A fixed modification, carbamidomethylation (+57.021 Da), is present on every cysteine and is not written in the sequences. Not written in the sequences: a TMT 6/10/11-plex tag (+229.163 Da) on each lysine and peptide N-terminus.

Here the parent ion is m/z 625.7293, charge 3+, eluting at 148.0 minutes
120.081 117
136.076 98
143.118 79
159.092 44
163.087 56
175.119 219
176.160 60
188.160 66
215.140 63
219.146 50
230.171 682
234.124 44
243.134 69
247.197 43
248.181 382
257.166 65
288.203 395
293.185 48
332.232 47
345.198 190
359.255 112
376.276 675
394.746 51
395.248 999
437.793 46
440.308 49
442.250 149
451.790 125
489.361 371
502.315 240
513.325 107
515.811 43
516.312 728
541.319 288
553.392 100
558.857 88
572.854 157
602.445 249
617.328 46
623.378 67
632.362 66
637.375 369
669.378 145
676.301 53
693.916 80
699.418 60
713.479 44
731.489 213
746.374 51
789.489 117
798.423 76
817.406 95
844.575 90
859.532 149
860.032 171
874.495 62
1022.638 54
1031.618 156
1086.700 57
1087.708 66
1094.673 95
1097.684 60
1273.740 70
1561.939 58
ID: KSDLEIELLK
Confidence: confident, 99%
Also possible: n/a
Modifications: only the fixed ones; Calculated monoisotopic mass: 1874.1697 Da; Precursor mass error: -1.9 ppm; Bonds covered: 7 of 9; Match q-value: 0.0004; Measured neutral mass: 1874.166 Da; Stretches of unproven order: K1-D3
Fragment ions: int(LE-CO) 215.14, intact tag 230.17, int(LE) 243.13, y1+ 376.28, b3++ 395.25, b4++ 451.79, y2+ 489.36, b5++ 516.31, b6++ 572.85, y3+ 602.45, b7++ 637.38, b8++ 693.92, y4-H2O+ 713.48, y4+ 731.49, b3+ 789.49, y5+ 844.58, b5+ 1031.62, y7+ 1086.70, y7+ iso1 1087.71, b7+ 1273.74

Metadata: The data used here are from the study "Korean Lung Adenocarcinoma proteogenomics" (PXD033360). Sample from Homo sapiens. Conditions of this sample: material: lung tissue; clinical group: never-smoker lung adenocarcinoma without EGFR or ALK alteration; extract: tryptic peptides, high-pH reversed-phase fraction, global proteome; fraction: 2. Proteolysis: trypsin. The measurements used Q Exactive as the mass spectrometer and HCD for fragmentation.